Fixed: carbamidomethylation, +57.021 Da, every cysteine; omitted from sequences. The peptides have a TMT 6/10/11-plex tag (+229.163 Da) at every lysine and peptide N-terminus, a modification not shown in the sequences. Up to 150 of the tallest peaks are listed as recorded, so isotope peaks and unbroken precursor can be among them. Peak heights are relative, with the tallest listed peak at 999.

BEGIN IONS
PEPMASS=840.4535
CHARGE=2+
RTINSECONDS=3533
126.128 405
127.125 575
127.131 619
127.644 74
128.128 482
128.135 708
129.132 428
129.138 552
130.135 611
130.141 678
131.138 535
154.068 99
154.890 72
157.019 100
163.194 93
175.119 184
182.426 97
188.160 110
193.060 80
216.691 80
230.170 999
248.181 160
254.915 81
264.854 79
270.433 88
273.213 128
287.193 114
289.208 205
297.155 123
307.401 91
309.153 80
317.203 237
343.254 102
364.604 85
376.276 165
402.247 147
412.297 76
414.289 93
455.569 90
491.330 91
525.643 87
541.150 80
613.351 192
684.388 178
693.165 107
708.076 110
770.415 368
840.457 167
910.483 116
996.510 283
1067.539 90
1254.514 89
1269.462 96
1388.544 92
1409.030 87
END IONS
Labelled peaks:
* 175.12 = y1+ +R
* 402.25 = y4+ +GLG
* 770.42 = y8+
* 996.51 = y10+ +PE
* 1067.54 = y11+ +A
* 317.20 = b1+ +S
* 613.35 = b4+ +PAQ
* 684.39 = b5+ +A
* 910.48 = b7+ +PE
* 289.21 = a1+
* 297.16 = int PAQ
* 230.17 = intact tag
* 126.13 = reporter
* 127.13 = reporter
* 127.13 = reporter
* 128.13 = reporter
* 128.14 = reporter
* 129.13 = reporter
* 129.14 = reporter
* 130.14 = reporter
* 130.14 = reporter
* 131.14 = reporter
Sequence: SPAQAPEPAAEGLGR [0.90]
Bonds covered: 6 of 14
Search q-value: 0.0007
Source protein: Apical junction component 1 homolog (Ajm1, A2AJA9)
Organism: Mus musculus
Observed mass: 1678.892 Da
Order not fixed by the main ion series: P2-Q4, P6-E7, P8-E11, G12-G14

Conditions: Source organism: Mus musculus. Sample conditions: material: spinal cord, Triton X-100 insoluble fraction; extract: 0.5% Triton X-100 insoluble fraction. enzyme=trypsin. Mass spectrometer: Orbitrap Fusion Lumos.